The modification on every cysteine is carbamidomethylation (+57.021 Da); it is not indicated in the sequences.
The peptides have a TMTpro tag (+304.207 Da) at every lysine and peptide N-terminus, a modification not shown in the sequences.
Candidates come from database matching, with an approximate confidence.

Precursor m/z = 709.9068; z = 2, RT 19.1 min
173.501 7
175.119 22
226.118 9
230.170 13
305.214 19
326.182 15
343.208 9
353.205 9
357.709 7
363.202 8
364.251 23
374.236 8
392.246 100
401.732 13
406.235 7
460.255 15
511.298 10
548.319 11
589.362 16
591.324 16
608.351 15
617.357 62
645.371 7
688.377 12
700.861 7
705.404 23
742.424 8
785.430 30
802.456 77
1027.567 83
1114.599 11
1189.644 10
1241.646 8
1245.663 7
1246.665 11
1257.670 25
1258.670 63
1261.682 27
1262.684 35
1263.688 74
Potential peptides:
1. SPQPPPPAPAR | secure
Mods: only the fixed ones
Chemical formula: C58[13C]7H104N16[15N]2O17
Share of listed intensity explained: 63%
Bond coverage: 7 of 10
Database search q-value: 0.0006
Protein match: Neurosecretory protein VGF (Vgf, P20156)
Precursor neutral mass: 1417.799 Da
Peak labels: 392.25 is b1 | 1027.57 is y10 | 802.46 is y8 | 617.36 is b3 | 785.43 is y8-NH3 | 364.25 is a1 | 705.40 is y7 | 175.12 is y1 | 305.21 is intact tag | 591.32 is y6-NH3 | 589.36 is a3 | 608.35 is y6 | 326.18 is y3-NH3 | 460.26 is internal PPPPA | 401.73 is y8 2+ | 688.38 is y7-NH3 | 511.30 is y5 | 343.21 is y3 | 226.12 is internal PQ | 353.21 is y7 2+ | 363.20 is internal PPPA

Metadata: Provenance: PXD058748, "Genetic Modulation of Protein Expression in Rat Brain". Sample organism: Rattus norvegicus. The sample: material: whole brain. The proteins underwent trypsin digestion. Instrument: Orbitrap Fusion (fragmentation by HCD).